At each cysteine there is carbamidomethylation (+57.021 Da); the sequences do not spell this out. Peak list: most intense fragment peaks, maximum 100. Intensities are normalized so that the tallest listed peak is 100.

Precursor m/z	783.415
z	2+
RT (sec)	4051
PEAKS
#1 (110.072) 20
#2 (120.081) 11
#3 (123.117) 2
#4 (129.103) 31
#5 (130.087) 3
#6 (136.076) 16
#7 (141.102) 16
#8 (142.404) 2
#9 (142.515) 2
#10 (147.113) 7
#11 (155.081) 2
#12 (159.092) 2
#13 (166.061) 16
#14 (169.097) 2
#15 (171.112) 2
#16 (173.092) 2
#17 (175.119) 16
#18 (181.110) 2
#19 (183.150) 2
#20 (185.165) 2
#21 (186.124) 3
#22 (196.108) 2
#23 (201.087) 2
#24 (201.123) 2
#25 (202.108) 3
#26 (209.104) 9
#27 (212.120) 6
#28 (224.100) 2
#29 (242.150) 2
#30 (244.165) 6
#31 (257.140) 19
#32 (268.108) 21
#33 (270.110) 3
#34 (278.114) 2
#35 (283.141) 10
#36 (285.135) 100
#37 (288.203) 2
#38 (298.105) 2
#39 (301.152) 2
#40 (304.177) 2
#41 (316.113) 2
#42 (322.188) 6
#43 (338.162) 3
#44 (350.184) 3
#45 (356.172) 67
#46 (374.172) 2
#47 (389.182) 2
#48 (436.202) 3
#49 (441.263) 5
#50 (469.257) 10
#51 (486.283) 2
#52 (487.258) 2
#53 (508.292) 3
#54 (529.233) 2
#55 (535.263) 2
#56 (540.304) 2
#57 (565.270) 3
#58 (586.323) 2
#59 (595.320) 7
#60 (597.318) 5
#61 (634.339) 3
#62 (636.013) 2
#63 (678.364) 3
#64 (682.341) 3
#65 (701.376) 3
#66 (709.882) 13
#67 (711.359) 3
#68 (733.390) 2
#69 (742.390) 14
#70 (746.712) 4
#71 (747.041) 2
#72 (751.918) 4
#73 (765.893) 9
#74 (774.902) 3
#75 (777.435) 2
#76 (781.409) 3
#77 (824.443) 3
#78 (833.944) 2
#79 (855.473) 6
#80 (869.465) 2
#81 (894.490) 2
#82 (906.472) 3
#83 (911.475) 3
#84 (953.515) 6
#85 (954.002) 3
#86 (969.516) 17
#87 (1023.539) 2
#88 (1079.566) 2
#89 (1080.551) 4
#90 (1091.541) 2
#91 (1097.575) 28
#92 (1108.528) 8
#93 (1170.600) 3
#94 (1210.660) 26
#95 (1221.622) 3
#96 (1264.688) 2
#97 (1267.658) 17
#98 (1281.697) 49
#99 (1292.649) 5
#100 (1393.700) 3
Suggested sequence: FHAIQNIFSGYIR - 0.99
Mods: none; Theoretical neutral mass: 1564.8150 Da; Intensity explained: 62%; Cleavages seen: 11 of 12; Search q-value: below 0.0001; From protein: Uncharacterized protein (Esi_0124_0071, D7FIV8); Protein positions: 153-165; Taxon: Ectocarpus siliculosus; Order not shown by the fragments: G10-Y11
Peak annotations: imm H at 110.072, imm F at 120.081, imm Y at 136.076, y_1 at 175.119, internal HA-CO at 181.110, internal HA at 209.104, internal IQ at 242.150, a_2 at 257.140, b_2 at 285.135, y_2 at 288.203, internal HAI at 322.188, b_3-H2O at 338.162, b_3 at 356.172, a_4 at 441.263, b_4 at 469.257, y_4 at 508.292, y_5 at 595.320, b_5 at 597.318, y_12 2+ at 709.882, b_6 at 711.359, y_6 at 742.390, prec-NH3 2+ at 774.902, b_7 at 824.443, y_7 at 855.473, y_8 at 969.516, y_9-H2O at 1079.566, y_9-NH3 at 1080.551, y_9 at 1097.575, y_10 at 1210.660, y_11 at 1281.697

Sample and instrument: The sample comes from Ectocarpus siliculosus. Conditions of this sample: strain: Ec32; material: histones from isolated nuclei; extract: acid-extracted histones, SDS-PAGE gel band, protease digest. Digestion enzyme: trypsin. Fragmentation: HCD; instrument: Q Exactive HF-X.